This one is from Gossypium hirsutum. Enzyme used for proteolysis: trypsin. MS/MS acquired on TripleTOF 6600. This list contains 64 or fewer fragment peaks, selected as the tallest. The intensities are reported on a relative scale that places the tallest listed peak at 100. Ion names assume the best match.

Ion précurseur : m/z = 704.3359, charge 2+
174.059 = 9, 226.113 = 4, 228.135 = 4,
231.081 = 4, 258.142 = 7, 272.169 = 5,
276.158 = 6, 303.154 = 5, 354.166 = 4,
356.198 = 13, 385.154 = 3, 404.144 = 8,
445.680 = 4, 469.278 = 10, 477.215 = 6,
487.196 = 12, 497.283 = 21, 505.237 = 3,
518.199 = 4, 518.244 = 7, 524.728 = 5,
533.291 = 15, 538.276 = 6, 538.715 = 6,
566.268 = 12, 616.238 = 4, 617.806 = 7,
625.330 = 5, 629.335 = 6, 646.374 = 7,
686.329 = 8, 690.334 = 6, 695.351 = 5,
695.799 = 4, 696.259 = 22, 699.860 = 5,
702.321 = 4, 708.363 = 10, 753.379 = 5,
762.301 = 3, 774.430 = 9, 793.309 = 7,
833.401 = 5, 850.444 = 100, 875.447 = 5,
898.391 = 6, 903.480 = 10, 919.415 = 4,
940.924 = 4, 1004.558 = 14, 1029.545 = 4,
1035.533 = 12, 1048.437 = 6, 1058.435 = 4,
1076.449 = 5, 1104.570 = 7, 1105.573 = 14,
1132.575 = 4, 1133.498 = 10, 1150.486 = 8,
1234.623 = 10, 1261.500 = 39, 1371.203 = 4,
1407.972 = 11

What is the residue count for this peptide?
The peptide has 11 residues.

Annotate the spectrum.
- 276.158: y2 +EK
- 533.291: y4 +KE
- 646.374: y5 +I
- 774.430: y6 +Q
- 903.480: y7 +E
- 1105.573: y9 +TT
- 1234.623: y10 +E
- 617.806: y10++
- 174.059: b1 +[Acetyl]-M
- 404.144: b3 +ET
- 762.301: b6 +TEQ
- 258.142: y2-H2O
- 616.238: b5-H2O

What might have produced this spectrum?
[Acetyl]-METTEQIKEEK
Assignment confidence: 0.99
Not ruled out: none

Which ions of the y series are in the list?
y2, y4, y5, y6, y7, y9 and y10.

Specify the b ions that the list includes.
b1, b3 and b6.

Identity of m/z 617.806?
At m/z 617.806 the ion is y10++, which denotes the last 10 residues (ETTEQIKEEK), charge 2+.

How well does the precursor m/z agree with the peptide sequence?
The calculated value is m/z 704.3372, and the resulting error is -1.9 ppm.